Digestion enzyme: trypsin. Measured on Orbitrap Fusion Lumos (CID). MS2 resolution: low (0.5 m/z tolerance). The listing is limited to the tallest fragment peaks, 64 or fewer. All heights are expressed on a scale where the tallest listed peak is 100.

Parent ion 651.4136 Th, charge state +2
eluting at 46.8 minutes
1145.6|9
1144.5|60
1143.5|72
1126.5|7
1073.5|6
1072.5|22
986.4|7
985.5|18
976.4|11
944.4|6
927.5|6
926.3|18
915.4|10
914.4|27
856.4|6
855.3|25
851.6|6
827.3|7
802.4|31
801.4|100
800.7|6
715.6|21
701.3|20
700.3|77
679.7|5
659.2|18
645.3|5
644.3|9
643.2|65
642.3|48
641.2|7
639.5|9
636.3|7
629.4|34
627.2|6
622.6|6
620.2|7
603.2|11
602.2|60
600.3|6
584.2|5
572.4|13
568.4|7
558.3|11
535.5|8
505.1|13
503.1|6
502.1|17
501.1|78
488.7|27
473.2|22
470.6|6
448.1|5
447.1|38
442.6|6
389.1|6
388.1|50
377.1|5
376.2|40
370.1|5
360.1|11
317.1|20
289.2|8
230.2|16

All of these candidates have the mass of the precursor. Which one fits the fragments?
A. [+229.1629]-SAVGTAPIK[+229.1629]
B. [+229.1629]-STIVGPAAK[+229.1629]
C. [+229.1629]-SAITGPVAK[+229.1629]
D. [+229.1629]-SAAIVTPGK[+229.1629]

C, sequence [+229.1629]-SAITGPVAK[+229.1629].

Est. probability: 0.99
Assignments:
y(1): 376.2
y(2): 447.1
y(4): 643.2
y(5): 700.3
y(6): 801.4
y(7): 914.4
y(8): 985.5
b(1): 317.1
b(2): 388.1
b(3): 501.1
b(4): 602.2
b(5): 659.2
b(7): 855.3
b(8): 926.3
b(2)-H2O: 370.1
b(4)-H2O: 584.2
b(5)-H2O: 641.2
a(1): 289.2
a(2): 360.1
a(3): 473.2
a(7): 827.3
precursor-H2O++: 642.3
y(1) isotope: 377.1
b(2) isotope: 389.1
y(2) isotope: 448.1
b(3) isotope: 502.1
b(4) isotope: 603.2
y(4) isotope: 644.3
y(5) isotope: 701.3
y(6) isotope: 802.4
b(7) isotope: 856.4
y(7) isotope: 915.4
b(8) isotope: 927.5
y(8) isotope: 986.4